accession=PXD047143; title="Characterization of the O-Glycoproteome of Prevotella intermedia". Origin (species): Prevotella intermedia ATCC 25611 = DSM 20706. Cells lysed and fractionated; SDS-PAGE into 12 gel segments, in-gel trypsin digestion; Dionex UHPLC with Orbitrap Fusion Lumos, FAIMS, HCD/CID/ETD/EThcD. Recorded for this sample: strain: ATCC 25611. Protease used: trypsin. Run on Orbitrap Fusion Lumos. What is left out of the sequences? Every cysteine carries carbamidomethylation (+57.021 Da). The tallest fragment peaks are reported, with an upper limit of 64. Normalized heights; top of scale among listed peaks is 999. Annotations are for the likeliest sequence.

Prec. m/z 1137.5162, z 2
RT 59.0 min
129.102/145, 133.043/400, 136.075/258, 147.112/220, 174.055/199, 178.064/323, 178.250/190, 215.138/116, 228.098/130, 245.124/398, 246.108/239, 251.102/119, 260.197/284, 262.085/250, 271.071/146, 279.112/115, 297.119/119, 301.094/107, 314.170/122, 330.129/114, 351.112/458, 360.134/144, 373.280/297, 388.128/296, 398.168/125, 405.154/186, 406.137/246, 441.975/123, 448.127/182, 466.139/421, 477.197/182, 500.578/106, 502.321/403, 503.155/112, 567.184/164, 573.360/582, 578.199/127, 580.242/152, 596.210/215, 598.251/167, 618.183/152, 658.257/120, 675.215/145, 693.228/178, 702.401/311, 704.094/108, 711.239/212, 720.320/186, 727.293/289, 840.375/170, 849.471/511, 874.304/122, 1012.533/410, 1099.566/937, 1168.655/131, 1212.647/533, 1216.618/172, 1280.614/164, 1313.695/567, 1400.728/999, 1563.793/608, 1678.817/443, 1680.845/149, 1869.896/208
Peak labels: 129.10 = y1-H2O, 133.04 = imm C(cam), 136.08 = imm Y, 147.11 = y1, 215.14 = int(TL), 228.10 = b3-H2O, 246.11 = b3, 251.10 = int(YS), 260.20 = y2, 262.09 = int(TC), 314.17 = int(AEI), 330.13 = int(EAE), 351.11 = int(CW[+3.9949]), 373.28 = y3, 388.13 = b4-H2O, 398.17 = int(SYF), 406.14 = b4, 466.14 = int(CW[+3.9949]D), 477.20 = int(FEAE), 502.32 = y4, 567.18 = int(TCW[+3.9949]D), 573.36 = y5, 578.20 = b5-H2O, 596.21 = b5, 693.23 = b6-H2O, 702.40 = y6, 711.24 = b6, 849.47 = y7, 874.30 = b7, 1012.53 = y8, 1099.57 = y9, 1212.65 = y10, 1313.70 = y11, 1400.73 = y12, 1563.79 = y13, 1678.82 = y14
Sequence: SGTCW[+3.9949]DYSTLSYFEAEILK (prob. 90%)
Modifications: oxidation to kynurenine on W5 | Monoisotopic mass: 2273.0198 Da | Bond coverage: 16 of 18 | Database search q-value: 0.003 | Measured neutral mass: 2273.018 Da | Order taken from the database: S1-T3